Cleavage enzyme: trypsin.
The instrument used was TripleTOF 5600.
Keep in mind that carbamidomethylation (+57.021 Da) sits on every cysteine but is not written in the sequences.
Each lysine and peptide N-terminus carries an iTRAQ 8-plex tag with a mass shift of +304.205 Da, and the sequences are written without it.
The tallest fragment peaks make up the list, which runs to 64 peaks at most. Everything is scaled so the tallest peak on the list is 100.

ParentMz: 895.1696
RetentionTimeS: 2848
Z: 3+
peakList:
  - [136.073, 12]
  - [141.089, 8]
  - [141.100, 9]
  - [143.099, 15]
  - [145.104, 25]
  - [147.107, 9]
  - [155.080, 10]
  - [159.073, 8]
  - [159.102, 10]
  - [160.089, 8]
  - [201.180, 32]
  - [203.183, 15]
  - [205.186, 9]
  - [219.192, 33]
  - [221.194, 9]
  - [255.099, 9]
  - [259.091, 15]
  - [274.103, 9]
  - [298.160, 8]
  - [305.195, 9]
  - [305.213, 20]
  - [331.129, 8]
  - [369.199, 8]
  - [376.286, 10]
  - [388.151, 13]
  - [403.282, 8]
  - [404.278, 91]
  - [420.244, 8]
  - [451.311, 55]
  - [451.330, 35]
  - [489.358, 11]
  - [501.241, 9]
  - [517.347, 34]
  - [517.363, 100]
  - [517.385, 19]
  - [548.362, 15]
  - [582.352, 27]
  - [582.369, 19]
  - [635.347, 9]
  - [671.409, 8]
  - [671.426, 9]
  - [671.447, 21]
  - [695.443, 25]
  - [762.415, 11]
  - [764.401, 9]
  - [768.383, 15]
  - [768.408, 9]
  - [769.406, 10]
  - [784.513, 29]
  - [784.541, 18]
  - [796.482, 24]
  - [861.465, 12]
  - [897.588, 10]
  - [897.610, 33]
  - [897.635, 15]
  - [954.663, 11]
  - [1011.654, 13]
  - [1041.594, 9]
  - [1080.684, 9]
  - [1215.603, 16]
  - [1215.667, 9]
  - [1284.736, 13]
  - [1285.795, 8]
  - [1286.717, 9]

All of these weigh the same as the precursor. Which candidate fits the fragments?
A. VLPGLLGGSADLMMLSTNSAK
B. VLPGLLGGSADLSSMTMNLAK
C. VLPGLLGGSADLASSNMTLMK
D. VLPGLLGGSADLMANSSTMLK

C

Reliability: 99%
Peak assignments: 155.08 -> int. PG; 274.10 -> int. SAD; 305.21 -> intact tag; 376.29 -> a1; 404.28 -> b1; 451.31 -> y1; 517.36 -> b2; 582.35 -> y2; 671.45 -> b4; 695.44 -> y3; 784.51 -> b5; 796.48 -> y4; 897.61 -> b6; 1011.65 -> b8; 1041.59 -> y6; 1080.68 -> b9-18; 1284.74 -> b11